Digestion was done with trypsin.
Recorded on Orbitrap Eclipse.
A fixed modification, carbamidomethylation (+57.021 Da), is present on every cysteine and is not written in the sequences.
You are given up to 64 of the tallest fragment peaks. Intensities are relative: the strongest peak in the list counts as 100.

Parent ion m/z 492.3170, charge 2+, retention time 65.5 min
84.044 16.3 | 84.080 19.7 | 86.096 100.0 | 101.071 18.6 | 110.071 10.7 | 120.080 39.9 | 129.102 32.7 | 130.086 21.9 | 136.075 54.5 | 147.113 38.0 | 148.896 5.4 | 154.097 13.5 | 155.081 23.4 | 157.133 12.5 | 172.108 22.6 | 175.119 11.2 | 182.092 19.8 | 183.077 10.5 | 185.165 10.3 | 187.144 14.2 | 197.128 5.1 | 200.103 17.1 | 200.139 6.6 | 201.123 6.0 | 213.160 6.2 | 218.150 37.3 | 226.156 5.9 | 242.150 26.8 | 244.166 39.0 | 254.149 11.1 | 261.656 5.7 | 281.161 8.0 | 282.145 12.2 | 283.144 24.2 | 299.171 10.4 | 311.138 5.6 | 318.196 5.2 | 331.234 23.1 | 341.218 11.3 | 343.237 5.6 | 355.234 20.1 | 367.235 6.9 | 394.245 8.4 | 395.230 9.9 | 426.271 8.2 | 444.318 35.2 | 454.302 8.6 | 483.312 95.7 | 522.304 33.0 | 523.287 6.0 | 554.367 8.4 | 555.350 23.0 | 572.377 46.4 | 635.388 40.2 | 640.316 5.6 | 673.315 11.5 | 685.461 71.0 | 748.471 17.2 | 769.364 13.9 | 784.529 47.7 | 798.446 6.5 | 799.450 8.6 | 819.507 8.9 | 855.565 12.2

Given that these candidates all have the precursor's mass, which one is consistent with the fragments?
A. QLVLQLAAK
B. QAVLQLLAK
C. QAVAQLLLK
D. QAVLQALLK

Answer: B
Number of matched b and y ions: 6 for A, 11 for B, 7 for C and 9 for D.

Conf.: secure, 99%
Interpreted peaks:
mz,ion
84.044,immonium Q-17
84.080,immonium K-17
86.096,immonium L/I
101.071,a1
129.102,y1-18
130.086,y1-17
147.113,y1
172.108,a2
182.092,b2-18
183.077,b2-17
185.165,int(VL-28)
200.103,b2
200.139,y2-18
201.123,y2-17
213.160,int(VL)
218.150,y2
242.150,int(LQ)
281.161,b3-18
282.145,b3-17
299.171,b3
331.234,y3
341.218,int(VLQ)
343.237,y6^2+
355.234,int(LQL)
394.245,b4-18
395.230,b4-17
426.271,int(QLLA)
444.318,y4
454.302,int(VLQL)
483.312,p-18^2+
522.304,b5-18
523.287,b5-17
555.350,y5-17
572.377,y5
635.388,b6-18
685.461,y6
748.471,b7-18
784.529,y7
819.507,b8-18
855.565,y8